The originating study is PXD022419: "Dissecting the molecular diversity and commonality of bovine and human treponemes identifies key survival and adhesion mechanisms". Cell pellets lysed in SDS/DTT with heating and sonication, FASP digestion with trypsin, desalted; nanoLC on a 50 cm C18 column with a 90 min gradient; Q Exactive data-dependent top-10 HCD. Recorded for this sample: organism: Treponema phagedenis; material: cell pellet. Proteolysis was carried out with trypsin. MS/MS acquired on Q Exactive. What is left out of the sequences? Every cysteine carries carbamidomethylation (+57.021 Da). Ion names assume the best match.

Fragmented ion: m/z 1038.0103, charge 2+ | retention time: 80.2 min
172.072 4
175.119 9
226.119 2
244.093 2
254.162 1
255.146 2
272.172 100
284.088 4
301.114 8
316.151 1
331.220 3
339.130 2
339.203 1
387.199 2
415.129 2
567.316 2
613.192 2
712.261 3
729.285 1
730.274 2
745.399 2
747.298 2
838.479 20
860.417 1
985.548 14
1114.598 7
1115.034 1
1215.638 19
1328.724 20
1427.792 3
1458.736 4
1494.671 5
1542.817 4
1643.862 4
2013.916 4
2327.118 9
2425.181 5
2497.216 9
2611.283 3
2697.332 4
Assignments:
mz,ion
272.17,y2
838.48,y7
1328.72,y11
1215.64,y10
985.55,y8
175.12,y1
301.11,b3
1114.60,y9
1542.82,y13
1643.86,y14
172.07,b2
284.09,b3-NH3
1427.79,y12
730.27,b7-NH3
567.32,internal PQLID
255.15,y2-NH3
415.13,b4-NH3
244.09,internal NE
747.30,b7
387.20,y3
226.12,internal PQ
316.15,internal TDV
339.20,internal PQL
254.16,y2-H2O
729.29,b7-H2O
Ranking:
- GNEMTDVLTEFPQLIDPR, 0.99
Modified residues: none
Molecular formula: C90H143N23O31S
Monoisotopic mass: 2074.0041 Da
Backbone bonds with an ion: 13 of 17
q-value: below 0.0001
Observed mass: 2074.006 Da
Likely also present: GETQSLAVVTLGTVFDEQVYDDIEGDRR (3+), giving y2 331.22, y6 745.40, y7 860.42, y17 2013.92, y20 2327.12, y22 2497.22, y24 2697.33